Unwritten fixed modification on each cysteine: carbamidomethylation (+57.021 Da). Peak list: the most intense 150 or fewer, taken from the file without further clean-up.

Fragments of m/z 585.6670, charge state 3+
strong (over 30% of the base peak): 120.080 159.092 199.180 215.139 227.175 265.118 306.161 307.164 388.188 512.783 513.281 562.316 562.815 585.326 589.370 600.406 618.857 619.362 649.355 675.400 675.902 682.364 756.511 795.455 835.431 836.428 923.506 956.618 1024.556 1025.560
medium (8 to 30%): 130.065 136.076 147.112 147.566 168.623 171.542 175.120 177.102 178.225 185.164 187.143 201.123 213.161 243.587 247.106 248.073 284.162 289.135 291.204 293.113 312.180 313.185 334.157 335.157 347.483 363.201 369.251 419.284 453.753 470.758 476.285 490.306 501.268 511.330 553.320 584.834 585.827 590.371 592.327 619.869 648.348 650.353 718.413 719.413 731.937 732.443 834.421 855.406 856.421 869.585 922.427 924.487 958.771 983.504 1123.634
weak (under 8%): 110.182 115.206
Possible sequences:
#1 EYLILVTQLEQLHR, 0.99
Calculated mass: 1753.9727 Da
Intensity explained: 39%
Cleavages seen: 11 of 13
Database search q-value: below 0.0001
Taxon: Mus musculus
Observed mass: 1753.979 Da
Peak assignments:
m/z 175.120: y1
m/z 312.180: y2
m/z 553.320: y4
m/z 682.364: y5
m/z 795.455: y6
m/z 923.506: y7
m/z 1024.556: y8
m/z 512.783: y8++
m/z 1123.634: y9
m/z 562.316: y9++
m/z 618.857: y10++
m/z 675.400: y11++
m/z 731.937: y12++
m/z 293.113: b2
m/z 388.188: b3-H2O
m/z 501.268: b4-H2O
m/z 265.118: a2
m/z 136.076: imm(Y)
m/z 313.185: y2 M+1
m/z 513.281: y8++ M+1
m/z 562.815: y9++ M+1
m/z 619.362: y10++ M+1
m/z 619.869: y10++ M+2
m/z 675.902: y11++ M+1
m/z 732.443: y12++ M+1
m/z 1025.560: y8 M+1

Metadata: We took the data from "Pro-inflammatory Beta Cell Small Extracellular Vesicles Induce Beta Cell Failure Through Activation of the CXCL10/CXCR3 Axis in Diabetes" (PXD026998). Sample source (organism): Mus musculus. Protease for the digest: trypsin. The instrument in this experiment was Orbitrap Fusion Lumos; ions were fragmented by HCD.